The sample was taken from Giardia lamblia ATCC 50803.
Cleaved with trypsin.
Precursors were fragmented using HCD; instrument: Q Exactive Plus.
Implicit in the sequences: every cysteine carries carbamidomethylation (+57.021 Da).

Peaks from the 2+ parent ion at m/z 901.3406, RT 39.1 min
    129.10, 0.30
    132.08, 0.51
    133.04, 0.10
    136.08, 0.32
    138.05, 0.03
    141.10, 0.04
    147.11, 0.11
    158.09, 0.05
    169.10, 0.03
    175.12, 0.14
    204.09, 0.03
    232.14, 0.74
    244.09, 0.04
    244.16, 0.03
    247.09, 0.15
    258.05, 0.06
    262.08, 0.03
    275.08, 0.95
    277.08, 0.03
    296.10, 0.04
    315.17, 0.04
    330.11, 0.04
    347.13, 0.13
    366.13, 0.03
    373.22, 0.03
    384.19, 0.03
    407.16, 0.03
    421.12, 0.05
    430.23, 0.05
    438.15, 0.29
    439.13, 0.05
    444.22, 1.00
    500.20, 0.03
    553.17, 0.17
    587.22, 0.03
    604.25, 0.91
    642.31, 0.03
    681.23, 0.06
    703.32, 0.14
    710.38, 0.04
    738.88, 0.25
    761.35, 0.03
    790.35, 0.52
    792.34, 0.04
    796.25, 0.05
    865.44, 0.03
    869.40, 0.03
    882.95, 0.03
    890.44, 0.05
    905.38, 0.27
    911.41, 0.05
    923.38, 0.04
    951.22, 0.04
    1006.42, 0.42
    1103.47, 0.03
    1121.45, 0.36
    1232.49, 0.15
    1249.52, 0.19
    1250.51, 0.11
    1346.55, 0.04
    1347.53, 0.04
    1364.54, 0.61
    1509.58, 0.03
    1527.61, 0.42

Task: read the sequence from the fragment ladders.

Charge 2+ and m/z 901.3406 put the neutral mass of the precursor at 1800.667 Da.

In the y series, reading runs from the C-terminus and begins at water plus a proton (19.018):
y1 175.12: +156.10 = R
y2 232.14: +57.02 = G
y4 444.22: +212.08 = a gap (could be D + P, in either order)
y5 604.25: +160.03 = C(+57.02)
y6 703.32: +99.07 = V
y7 790.35: +87.03 = S
y8 905.38: +115.03 = D
y9 1006.42: +101.04 = T
y10 1121.45: +115.03 = D
y12 1364.54: +243.09 = a gap (could be D + Q, or E + N, or G + W, in either order)
y13 1527.61: +163.07 = Y
End of the y ladder to MH+: 274.06 = a gap (could be C(+57.02) + N, in either order)

b series, N-terminal end first, starting from the mass of a proton (1.007):
b2 275.08: +274.07 = a gap (could be C(+57.02) + N, in either order)
b3 438.15: +163.07 = Y
b4 553.17: +115.02 = D
b5 681.23: +128.06 = Q
b6 796.25: +115.02 = D

Sequence with mass gaps: (274.07 Da)YDQDTDSVC(212.08 Da)GR.

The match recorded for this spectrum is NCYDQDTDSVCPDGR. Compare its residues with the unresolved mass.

Gap 274.07 -> NC[Carbamidomethyl] (274.074)
Gap 212.08 -> PD (212.080)
The peptide's calculated mass is 1800.668 Da.

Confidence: almost certain
Ion assignments: 175.12: y1, 232.14: y2, 444.22: y4, 604.25: y5, 703.32: y6, 790.35: y7, 905.38: y8, 1006.42: y9, 1121.45: y10, 1364.54: y12, 1527.61: y13, 275.08: b2, 438.15: b3, 553.17: b4, 681.23: b5, 796.25: b6, 158.09: y1-NH3, 587.22: y5-NH3, 1232.49: y11-NH3, 1509.58: y13-H2O, 258.05: b2-NH3, 421.12: b3-NH3, 247.09: a2, 244.09: internal DQ, 407.16: internal YDQ, 133.04: immonium C(cam), 136.08: immonium Y